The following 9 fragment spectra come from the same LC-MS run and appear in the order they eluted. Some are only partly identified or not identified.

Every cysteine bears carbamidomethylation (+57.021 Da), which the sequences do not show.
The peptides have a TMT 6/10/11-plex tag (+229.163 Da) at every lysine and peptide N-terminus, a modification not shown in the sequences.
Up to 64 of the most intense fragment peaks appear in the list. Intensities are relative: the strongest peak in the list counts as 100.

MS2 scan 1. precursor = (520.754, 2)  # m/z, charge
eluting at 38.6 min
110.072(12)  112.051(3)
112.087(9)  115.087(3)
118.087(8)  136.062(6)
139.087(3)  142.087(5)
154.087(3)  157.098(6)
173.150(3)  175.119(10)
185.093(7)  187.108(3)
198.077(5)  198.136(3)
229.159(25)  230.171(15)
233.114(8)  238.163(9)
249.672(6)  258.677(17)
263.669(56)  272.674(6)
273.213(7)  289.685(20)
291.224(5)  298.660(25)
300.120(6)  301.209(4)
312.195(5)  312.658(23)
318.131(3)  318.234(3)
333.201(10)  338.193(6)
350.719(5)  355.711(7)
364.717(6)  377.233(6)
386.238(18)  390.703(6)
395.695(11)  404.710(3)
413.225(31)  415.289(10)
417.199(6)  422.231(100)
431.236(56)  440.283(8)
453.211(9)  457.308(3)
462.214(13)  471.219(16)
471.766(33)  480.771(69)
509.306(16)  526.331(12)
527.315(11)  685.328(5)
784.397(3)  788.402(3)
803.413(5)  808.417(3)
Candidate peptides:
1) ARS(ph)PSDV [confident, 99%]
Share of listed intensity explained: 24% | Precursor neutral mass: 1039.493 Da
Fragment ions:
immonium R-NH3 112.087
y1 118.087
cleaved tag 230.171
y2 233.114
a1 273.213
int PSD 300.120
b1 301.209
b4-H3PO4²⁺ 312.195
b5-H3PO4²⁺ 355.711
b5-H2O²⁺ 395.695
b6-H3PO4²⁺ 413.225
y4 417.199
b2-NH3 440.283
b6-H2O²⁺ 453.211
b2 457.308
b6²⁺ 462.214
parent-H3PO4²⁺ 471.766
b3-H3PO4 526.331

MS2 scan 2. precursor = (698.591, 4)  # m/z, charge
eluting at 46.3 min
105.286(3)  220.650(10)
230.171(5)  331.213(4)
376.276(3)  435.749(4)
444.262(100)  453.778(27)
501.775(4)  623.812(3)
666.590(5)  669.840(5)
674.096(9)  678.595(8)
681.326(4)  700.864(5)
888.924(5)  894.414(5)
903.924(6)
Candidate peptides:
1) RPRPST(ph)PAEEDEDDPEREK [likely, 80%]
2) RPRPS(ph)TPAEEDEDDPEREK [unlikely, 10%]
Too few site-determining ions to place the modification firmly.
Precursor neutral mass: 2790.335 Da
Fragment ions (best match):
cleaved tag 230.171
y3²⁺ 331.213
y1 376.276
y5-NH3²⁺ 435.749
y5²⁺ 444.262
b6-H3PO4²⁺ 453.778
y6²⁺ 501.775
y8²⁺ 623.812
parent-H3PO4⁴⁺ 674.096
y9²⁺ 681.326
y13²⁺ 894.414
b14-H3PO4²⁺ 903.924

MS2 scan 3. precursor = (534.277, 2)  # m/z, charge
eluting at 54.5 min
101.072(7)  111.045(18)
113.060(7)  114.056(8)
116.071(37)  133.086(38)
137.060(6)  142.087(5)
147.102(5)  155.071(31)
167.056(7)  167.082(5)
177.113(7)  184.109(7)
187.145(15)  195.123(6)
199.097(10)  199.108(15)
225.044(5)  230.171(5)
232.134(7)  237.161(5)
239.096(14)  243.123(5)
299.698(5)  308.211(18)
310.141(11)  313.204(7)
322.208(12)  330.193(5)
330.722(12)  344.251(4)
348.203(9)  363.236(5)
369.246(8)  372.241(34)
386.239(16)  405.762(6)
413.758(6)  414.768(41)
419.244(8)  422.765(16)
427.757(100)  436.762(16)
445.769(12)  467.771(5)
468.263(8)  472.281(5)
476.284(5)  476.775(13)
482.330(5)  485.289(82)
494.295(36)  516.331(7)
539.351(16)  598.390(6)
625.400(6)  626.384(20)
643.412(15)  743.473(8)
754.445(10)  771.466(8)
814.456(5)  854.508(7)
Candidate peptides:
1) RLGSQT(ph)P [confident, 99%]
Share of listed intensity explained: 42% | Precursor neutral mass: 1066.539 Da
Fragment ions:
immonium Q 101.072
y1 116.071
y2-H3PO4 199.108
cleaved tag 230.171
b4-H2O²⁺ 313.204
b4²⁺ 322.208
b5²⁺ 386.239
b6-H3PO4²⁺ 427.757
b2-NH3 482.330
parent-H3PO4²⁺ 485.289
b3-NH3 539.351
b4-H2O 625.400
b4-NH3 626.384
b4 643.412
a5 743.473
b5-NH3 754.445
b5 771.466
b6-H3PO4 854.508

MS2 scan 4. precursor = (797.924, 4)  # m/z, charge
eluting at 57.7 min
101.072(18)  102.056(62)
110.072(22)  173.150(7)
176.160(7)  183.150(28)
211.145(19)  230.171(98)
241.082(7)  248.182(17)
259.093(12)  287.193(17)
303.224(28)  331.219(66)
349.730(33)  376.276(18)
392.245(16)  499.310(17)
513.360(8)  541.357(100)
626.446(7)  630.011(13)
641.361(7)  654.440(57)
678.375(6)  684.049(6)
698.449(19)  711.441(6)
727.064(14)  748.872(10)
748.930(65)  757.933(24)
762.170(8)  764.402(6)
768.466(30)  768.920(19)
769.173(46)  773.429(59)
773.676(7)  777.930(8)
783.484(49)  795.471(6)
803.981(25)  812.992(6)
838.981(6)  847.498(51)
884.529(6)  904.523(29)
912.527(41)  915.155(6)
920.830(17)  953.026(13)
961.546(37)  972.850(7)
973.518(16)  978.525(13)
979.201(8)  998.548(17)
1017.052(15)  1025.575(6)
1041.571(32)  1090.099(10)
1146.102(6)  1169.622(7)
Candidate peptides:
1) TPIIEEEQNNSANTQKHPS(ph)RK [confident, 99%]
Share of listed intensity explained: 69% | Precursor neutral mass: 3187.667 Da
Fragment ions:
immonium Q 101.072
immonium E 102.056
immonium H 110.072
int PI-CO 183.150
int PI 211.145
cleaved tag 230.171
int EE-H2O 241.082
int EE 259.093
a1 303.224
b1 331.219
y4-H3PO4²⁺ 349.730
y1 376.276
a3 513.360
b3 541.357
a4 626.446
b4 654.440
y4-H3PO4 698.449
y8-H3PO4²⁺ 711.441
y9-H3PO4²⁺ 768.466
parent-H3PO4⁴⁺ 773.429
parent-H3PO4⁴⁺ 13C 773.676
b5 783.484
y10-H3PO4²⁺ 803.981
y11-H3PO4²⁺ 847.498
a6 884.529
y12-H3PO4²⁺ 904.523
b6 912.527
y13-H3PO4²⁺ 961.546
y14-H3PO4²⁺ 1025.575
b7 1041.571
y15-H3PO4²⁺ 1090.099
b8 1169.622

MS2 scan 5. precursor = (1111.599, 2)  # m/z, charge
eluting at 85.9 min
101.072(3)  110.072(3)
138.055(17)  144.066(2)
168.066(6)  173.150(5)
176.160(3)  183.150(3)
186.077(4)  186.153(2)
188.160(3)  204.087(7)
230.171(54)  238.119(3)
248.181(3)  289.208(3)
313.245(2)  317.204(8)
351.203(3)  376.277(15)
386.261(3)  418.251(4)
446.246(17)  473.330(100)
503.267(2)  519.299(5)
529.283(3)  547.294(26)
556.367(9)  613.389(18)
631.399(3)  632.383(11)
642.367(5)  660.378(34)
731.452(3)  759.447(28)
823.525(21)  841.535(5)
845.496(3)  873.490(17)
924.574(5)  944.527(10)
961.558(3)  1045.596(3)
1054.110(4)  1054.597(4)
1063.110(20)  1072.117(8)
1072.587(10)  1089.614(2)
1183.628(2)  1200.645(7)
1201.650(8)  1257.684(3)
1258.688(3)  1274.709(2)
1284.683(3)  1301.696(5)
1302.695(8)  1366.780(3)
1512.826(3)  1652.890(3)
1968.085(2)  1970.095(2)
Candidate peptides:
1) SETLVNAQQTPLGT(ph)PK [probable, 95%]
Share of listed intensity explained: 75% | Precursor neutral mass: 2221.183 Da
Fragment ions:
immonium Q 101.072
cleaved tag 230.171
a1 289.208
b1 317.204
y1 376.277
a2 418.251
b2 446.246
y2 473.330
a3 519.299
b3-H2O 529.283
b3 547.294
y3-H3PO4 556.367
y4-H3PO4 613.389
a4 632.383
b4-H2O 642.367
b4 660.378
a5 731.452
b5 759.447
y6-H3PO4 823.525
a6 845.496
b6 873.490
y7-H3PO4 924.574
b7 944.527
b8 1072.587
b9-NH3 1183.628
b9 1200.645
b9 13C 1201.650
b10 1301.696
b10 13C 1302.695

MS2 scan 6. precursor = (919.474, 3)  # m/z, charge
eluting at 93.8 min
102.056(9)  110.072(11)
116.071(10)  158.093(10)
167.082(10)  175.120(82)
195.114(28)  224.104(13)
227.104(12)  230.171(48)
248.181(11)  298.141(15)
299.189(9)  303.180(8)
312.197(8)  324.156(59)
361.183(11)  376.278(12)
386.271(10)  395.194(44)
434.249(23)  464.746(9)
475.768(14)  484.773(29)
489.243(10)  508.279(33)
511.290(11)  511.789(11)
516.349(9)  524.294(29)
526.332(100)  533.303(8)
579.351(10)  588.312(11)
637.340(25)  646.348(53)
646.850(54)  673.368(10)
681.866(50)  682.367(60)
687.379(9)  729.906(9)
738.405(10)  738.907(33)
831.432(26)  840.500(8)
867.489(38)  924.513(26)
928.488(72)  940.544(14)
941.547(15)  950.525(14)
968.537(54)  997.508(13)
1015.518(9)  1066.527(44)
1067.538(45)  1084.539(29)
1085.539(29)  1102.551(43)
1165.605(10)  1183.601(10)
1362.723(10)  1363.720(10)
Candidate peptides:
1) RGTPPETPPEALVSS(ph)PGSVVQADR [likely, 75%]
2) RGTPPETPPEALVS(ph)SPGSVVQADR [unlikely, 20%]
Too few site-determining ions to place the modification firmly.
Precursor neutral mass: 2755.400 Da
Fragment ions (best match):
immonium E 102.056
y1-NH3 158.093
y1 175.120
int PP 195.114
int PE 227.104
cleaved tag 230.171
int PEA 298.141
b4-H2O²⁺ 312.197
int PPE 324.156
y3 361.183
b1 386.271
int PPEA 395.194
b6²⁺ 434.249
y9²⁺ 464.746
b7-H2O²⁺ 475.768
b7²⁺ 484.773
y4 489.243
int PPEAL 508.279
a3 516.349
b8-H2O²⁺ 524.294
b3-H2O 526.332
b8²⁺ 533.303
y5 588.312
b10-H2O²⁺ 637.340
b10²⁺ 646.348
b10²⁺ 13C 646.850
b11²⁺ 681.866
b11²⁺ 13C 682.367
y6 687.379
b12²⁺ 738.405
y8 831.432
b6 867.489
y9 928.488
a7 940.544
a7 13C 941.547
b7-H2O 950.525
b7 968.537
y10-H3PO4 997.508
y11-H3PO4 1084.539
y11-H3PO4 13C 1085.539
y12-H3PO4 1183.601
b11 1362.723
b11 13C 1363.720

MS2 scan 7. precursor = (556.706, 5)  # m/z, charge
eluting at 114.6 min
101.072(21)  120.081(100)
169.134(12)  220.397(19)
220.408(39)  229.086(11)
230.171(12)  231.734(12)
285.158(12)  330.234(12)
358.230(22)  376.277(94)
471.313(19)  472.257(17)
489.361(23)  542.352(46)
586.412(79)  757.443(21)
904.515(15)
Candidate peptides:
1) QIASQFPPPPT(ph)PPPVDSQPLK [possible, 55%]
2) QIASQFPPPPTPPPVDS(ph)QPLK [unlikely, 30%]
Too few site-determining ions to place the modification firmly.
Precursor neutral mass: 2778.494 Da
Fragment ions (best match):
immonium Q 101.072
immonium F 120.081
cleaved tag 230.171
a1 330.234
b1 358.230
y1 376.277
b2 471.313
y2 489.361
b3 542.352
y3 586.412
b5 757.443
b6 904.515

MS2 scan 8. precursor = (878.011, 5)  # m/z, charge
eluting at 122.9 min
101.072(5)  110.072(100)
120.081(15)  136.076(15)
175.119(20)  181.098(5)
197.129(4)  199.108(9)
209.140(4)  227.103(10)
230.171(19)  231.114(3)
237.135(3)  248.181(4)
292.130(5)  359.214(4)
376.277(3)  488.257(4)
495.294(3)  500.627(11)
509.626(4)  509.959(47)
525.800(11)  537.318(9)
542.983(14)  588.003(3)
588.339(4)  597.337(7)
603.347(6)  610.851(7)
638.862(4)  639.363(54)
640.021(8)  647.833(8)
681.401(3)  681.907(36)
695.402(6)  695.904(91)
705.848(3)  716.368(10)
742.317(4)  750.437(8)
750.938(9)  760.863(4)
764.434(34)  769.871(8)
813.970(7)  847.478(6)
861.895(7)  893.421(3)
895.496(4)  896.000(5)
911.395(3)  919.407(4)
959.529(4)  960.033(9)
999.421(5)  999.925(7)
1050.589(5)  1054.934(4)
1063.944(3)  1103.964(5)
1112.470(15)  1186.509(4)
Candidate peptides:
1) EEIDKFGIHVYQFPECDS(ph)DEDEDFKQQDR [confident, 99%]
Share of listed intensity explained: 79% | Precursor neutral mass: 4385.019 Da
Fragment ions:
immonium Q 101.072
immonium H 110.072
immonium F 120.081
immonium Y 136.076
y1 175.119
int PE-CO 199.108
int HV-CO 209.140
int PE 227.103
cleaved tag 230.171
int HV 237.135
int YQ 292.130
b1 359.214
b2 488.257
b9³⁺ 509.959
y6²⁺ 525.800
b5²⁺ 537.318
b10³⁺ 542.983
b11³⁺ 597.337
b6²⁺ 610.851
b7²⁺ 639.363
b12³⁺ 640.021
y8²⁺ 647.833
b8²⁺ 695.904
b4 716.368
y10-H2O²⁺ 760.863
b9²⁺ 764.434
y10²⁺ 769.871
b10²⁺ 813.970
y12-H3PO4²⁺ 861.895
b11²⁺ 895.496
b11²⁺ 13C 896.000
y13-H3PO4²⁺ 919.407
b12²⁺ 959.529
b12²⁺ 13C 960.033
y21³⁺ 999.421
y6 1050.589
y15-H3PO4²⁺ 1063.944
y16-H3PO4²⁺ 1112.470

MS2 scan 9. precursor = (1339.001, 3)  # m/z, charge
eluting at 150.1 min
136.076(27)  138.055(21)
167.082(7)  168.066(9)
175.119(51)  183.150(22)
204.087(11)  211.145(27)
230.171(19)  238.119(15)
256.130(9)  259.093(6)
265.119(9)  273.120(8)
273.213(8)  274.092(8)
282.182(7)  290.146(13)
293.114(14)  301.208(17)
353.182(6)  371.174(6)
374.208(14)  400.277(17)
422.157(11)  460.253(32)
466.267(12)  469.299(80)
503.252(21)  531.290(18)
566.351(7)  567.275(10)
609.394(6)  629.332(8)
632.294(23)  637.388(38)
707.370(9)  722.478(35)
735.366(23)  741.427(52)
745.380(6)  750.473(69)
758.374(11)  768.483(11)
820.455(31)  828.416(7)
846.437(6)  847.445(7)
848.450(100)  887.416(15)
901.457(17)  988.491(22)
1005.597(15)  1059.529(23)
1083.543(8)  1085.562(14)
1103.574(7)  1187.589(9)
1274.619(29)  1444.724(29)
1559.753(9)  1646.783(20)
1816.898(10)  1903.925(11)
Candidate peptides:
1) AVS(ph)PAIPSAPLYEEITYSGISDGLSQASCPLAGLDR [confident, 99%]
Share of listed intensity explained: 87% | Precursor neutral mass: 4013.981 Da
Fragment ions:
immonium Y 136.076
y1 175.119
int IP-CO 183.150
int IP 211.145
cleaved tag 230.171
int PSA-H2O 238.119
int PSA 256.130
int EE 259.093
int TY 265.119
y2-NH3 273.120
a1 273.213
int PAI 282.182
y2 290.146
int YE 293.114
b1 301.208
int PSAP 353.182
int CPL 371.174
int PLY 374.208
b2 400.277
int YEE 422.157
y4 460.253
int PAIPS 466.267
b3-H3PO4 469.299
int PLYE 503.252
y5 531.290
b4-H3PO4 566.351
b3 567.275
int PSAPLY 629.332
int PLYEE 632.294
b5-H3PO4 637.388
a5 707.370
b5 735.366
y7 741.427
int PLYEEI 745.380
b6-H3PO4 750.473
a6 820.455
b6 848.450
y8 901.457
y9 988.491
b9-H3PO4 1005.597
y10 1059.529
b9-H2O 1085.562
b9 1103.574
y11 1187.589
y12 1274.619
y14 1444.724
y15 1559.753
y16 1646.783
y18 1816.898
y19 1903.925

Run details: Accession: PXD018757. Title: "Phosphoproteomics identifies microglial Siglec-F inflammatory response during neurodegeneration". Origin (species): Mus musculus. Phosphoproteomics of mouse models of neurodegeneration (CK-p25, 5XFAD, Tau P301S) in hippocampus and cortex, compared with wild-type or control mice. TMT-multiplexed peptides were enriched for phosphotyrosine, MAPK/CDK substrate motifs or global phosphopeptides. Recorded for this sample: method: TMT labelled, phosphopeptide enrichment, LC-MS/MS. Digestion of the proteins employed trypsin. Fragmented by HCD.